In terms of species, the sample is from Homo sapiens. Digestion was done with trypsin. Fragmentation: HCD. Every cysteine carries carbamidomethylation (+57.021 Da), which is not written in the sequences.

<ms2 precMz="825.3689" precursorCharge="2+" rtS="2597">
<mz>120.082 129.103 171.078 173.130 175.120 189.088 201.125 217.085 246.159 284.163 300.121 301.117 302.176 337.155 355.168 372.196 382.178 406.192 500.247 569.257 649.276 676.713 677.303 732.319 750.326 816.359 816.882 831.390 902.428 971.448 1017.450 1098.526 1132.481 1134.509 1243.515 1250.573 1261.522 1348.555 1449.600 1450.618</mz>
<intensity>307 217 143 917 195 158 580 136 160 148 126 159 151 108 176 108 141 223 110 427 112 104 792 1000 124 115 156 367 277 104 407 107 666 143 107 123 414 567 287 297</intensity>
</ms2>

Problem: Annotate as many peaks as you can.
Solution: 171.08 (int(TS-H2O)) | 173.13 (a2) | 175.12 (y1) | 189.09 (int(TS)) | 201.13 (b2) | 217.09 (int(SE)) | 246.16 (y2) | 284.16 (b3-H2O) | 302.18 (b3) | 406.19 (y3) | 500.25 (b5-H2O) | 569.26 (y4) | 732.32 (y5) | 816.36 (precursor-H2O^2) | 831.39 (y6) | 902.43 (y7) | 1017.45 (y8) | 1132.48 (y9) | 1243.52 (y10-H2O) | 1261.52 (y10) | 1348.56 (y11) | 1449.60 (y12)

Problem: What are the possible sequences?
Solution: SLTSEDS[+27.9949]AVYYCAR (confidence 90%)

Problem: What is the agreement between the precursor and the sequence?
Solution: Calc. m/z 825.3592, error +11.7 ppm.

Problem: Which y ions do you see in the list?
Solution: y1, y2, y3, y4, y5, y6, y7, y8, y9, y10, y11 and y12.